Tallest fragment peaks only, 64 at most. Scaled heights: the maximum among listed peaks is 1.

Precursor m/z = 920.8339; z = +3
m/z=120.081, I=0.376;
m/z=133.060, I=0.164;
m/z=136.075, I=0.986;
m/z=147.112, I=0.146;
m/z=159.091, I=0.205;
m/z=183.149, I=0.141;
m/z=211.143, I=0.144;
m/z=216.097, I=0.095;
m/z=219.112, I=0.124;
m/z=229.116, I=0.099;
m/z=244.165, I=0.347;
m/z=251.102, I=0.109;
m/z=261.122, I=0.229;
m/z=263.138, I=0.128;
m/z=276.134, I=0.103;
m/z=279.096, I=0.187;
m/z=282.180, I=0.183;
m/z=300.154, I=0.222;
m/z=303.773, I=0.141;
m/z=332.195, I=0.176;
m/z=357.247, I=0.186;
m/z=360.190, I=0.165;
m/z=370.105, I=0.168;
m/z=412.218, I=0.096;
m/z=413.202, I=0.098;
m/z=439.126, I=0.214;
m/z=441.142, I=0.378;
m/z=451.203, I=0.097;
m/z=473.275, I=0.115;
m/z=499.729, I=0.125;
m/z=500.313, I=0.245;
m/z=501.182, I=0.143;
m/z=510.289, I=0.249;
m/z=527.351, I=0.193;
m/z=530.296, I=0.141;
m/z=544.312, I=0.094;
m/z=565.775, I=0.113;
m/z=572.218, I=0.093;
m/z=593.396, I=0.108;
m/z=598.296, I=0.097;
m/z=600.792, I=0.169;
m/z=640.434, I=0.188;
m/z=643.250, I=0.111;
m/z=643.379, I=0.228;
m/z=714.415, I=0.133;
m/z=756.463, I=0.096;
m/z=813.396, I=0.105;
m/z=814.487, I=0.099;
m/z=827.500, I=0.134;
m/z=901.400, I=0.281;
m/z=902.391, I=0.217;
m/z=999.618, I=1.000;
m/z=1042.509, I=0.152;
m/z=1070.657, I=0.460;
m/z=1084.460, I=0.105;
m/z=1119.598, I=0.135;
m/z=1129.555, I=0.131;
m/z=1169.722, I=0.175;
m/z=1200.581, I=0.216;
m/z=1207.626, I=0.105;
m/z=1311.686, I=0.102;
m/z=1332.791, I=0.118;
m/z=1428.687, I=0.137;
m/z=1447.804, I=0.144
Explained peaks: y(1) (147.112) | y(2) (244.165) | y(3) (357.247) | y(5) (527.351) | y(6) (640.434) | y(9) (999.618) | y(9)²⁺ (500.313) | y(10) (1070.657) | y(11) (1169.722) | y(12) (1332.791) | y(13) (1447.804) | b(2) (216.097) | b(10) (1129.555) | b(11) (1200.581) | b(13) (1428.687) | b(4)-H2O (412.218) | b(4)-NH3 (413.202) | b(5)-H2O (598.296) | b(8)-H2O (901.400) | b(8)-NH3 (902.391) | internal PI-CO (183.149) | internal PI (211.143) | internal ID (229.116) | internal DY-CO (251.102) | internal PY (261.122) | internal YV (263.138) | internal DY (279.096) | internal PIA (282.180) | internal AID (300.154) | internal PYV (360.190) | internal PYVI (473.275) | internal PIAID (510.289) | internal PYVIG (530.296) | internal PYVIGI (643.379) | Y immonium (136.075) | W immonium (159.091)
Match: QSLTWSDTPIAIDYVAPYVIGILPK
Confidence: 99%
Alternatives: none
Bonds covered: 13 of 24
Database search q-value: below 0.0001
Source protein: Vam6/Vps39-like protein (LOC116301793, A0A6P8IJ74)
Location: 236-260
Observed mass: 2759.480 Da
Residues the ladder does not order: Q1-S2, L3-I10, P17-V19, G21-I22

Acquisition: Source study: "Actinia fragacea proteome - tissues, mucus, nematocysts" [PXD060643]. The biological material was derived from Actinia fragacea. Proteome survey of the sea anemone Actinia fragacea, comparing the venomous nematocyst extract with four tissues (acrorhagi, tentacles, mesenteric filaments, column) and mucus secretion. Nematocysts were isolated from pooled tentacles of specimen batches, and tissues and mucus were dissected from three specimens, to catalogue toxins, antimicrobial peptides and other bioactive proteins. Recorded for this sample: material: nematocysts; extract: SDT buffer protein extract, trypsin digest. Digest: trypsin. MS instrument: Q Exactive HF.